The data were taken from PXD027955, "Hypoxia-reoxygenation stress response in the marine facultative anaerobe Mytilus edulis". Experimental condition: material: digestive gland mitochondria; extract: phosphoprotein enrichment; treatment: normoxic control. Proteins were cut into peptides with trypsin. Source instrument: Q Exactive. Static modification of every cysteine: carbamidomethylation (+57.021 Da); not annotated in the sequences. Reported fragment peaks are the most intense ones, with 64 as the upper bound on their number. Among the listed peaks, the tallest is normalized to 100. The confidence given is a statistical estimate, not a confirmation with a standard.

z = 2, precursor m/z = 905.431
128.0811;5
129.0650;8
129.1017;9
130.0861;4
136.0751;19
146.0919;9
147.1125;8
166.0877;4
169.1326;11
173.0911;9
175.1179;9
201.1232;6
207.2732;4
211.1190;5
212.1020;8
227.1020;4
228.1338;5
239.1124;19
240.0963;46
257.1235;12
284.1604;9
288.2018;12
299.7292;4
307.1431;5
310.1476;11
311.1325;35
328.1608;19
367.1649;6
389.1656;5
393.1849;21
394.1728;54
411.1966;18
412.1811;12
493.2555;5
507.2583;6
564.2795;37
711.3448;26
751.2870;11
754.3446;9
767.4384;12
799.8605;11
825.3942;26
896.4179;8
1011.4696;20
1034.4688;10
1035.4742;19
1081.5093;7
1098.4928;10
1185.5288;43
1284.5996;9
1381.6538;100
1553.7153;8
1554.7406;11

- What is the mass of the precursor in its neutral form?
  Neutral mass: 1808.847 Da; formula: (m/z − 1.00728) × 2.

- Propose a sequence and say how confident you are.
  QQATPVSSWNFGISCK - near certain

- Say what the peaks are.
  147.1125 y1
307.1431 y2
394.1728 y3
507.2583 y4
564.2795 y5
711.3448 y6
825.3942 y7
1011.4696 y8
1098.4928 y9
1185.5288 y10
1284.5996 y11
1381.6538 y12
257.1235 b2
328.1608 b3
129.1017 y1-H2O
130.0861 y1-NH3
239.1124 b2-H2O
240.0963 b2-NH3
310.1476 b3-H2O
311.1325 b3-NH3
411.1966 b4-H2O
412.1811 b4-NH3
1081.5093 b10-H2O
896.4179 precursor-H2O++
173.0911 AT internal
201.1232 IS internal
284.1604 PVS internal

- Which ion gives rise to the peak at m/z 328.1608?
  The ion b3 gives the peak at m/z 328.1608; it corresponds to the first 3 residues (QQA), charge 1+.

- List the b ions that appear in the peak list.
  b2 and b3.

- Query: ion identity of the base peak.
  The ion y12 gives the peak at m/z 1381.6538; it corresponds to the last 12 residues (PVSSWNFGISCK), charge 1+.

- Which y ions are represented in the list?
  y1, y2, y3, y4, y5, y6, y7, y8, y9, y10, y11 and y12.